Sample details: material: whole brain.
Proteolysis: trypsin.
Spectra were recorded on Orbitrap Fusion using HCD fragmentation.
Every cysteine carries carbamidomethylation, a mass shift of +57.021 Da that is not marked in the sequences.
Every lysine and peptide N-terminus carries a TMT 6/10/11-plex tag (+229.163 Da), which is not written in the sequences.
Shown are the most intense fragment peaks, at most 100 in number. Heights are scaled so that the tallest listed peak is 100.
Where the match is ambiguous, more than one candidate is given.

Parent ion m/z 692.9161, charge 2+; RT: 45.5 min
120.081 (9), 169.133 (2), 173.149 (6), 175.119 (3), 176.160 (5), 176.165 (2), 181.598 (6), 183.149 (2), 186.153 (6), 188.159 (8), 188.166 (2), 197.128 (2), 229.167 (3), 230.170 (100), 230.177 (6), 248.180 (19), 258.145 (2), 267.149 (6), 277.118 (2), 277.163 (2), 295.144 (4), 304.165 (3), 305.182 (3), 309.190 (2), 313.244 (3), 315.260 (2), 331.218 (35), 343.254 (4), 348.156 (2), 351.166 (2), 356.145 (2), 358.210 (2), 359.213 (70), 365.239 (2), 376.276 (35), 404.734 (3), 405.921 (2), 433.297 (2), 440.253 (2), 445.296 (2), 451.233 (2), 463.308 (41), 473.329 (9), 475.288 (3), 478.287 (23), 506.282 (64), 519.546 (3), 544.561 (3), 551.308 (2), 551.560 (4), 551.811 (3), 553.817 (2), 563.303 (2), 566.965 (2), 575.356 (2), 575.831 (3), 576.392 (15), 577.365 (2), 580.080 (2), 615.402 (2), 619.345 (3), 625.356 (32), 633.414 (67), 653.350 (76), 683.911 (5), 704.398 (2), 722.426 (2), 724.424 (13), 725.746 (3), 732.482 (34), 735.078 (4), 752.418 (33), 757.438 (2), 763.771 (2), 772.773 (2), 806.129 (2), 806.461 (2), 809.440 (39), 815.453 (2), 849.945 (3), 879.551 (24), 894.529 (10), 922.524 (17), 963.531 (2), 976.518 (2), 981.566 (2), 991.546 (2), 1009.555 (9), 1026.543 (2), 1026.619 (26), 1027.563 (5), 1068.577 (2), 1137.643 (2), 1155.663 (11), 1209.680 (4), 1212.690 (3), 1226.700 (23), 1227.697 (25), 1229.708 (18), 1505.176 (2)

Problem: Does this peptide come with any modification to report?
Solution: No.

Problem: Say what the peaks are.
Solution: 120.081 [imm(F)] | 230.170 [tag ion] | 258.145 [internal GLS] | 267.149 [internal FF-CO] | 295.144 [internal FF] | 304.165 [internal FVG] | 331.218 [a1] | 359.213 [b1] | 376.276 [y1] | 445.296 [y2-H2O] | 451.233 [internal FFVG] | 463.308 [y2] | 478.287 [a2] | 506.282 [b2] | 576.392 [y3] | 615.402 [y4-H2O] | 625.356 [a3] | 633.414 [y4] | 653.350 [b3] | 683.911 [precursor-H2O(2+)] | 724.424 [a4] | 732.482 [y5] | 752.418 [b4] | 809.440 [b5] | 879.551 [y6] | 894.529 [a6] | 922.524 [b6] | 981.566 [a7] | 991.546 [b7-H2O] | 1009.555 [b7] | 1026.619 [y7]

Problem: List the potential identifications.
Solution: EFFVGLSK
Conf.: secure, 99%

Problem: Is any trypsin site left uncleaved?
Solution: None present.

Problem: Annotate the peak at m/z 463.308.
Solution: m/z 463.308 is assigned as y2, that is, the last 2 residues (SK), charge 1+.

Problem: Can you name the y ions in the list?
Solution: y1, y2, y3, y4, y5, y6 and y7.

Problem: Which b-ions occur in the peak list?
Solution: b1, b2, b3, b4, b5, b6 and b7.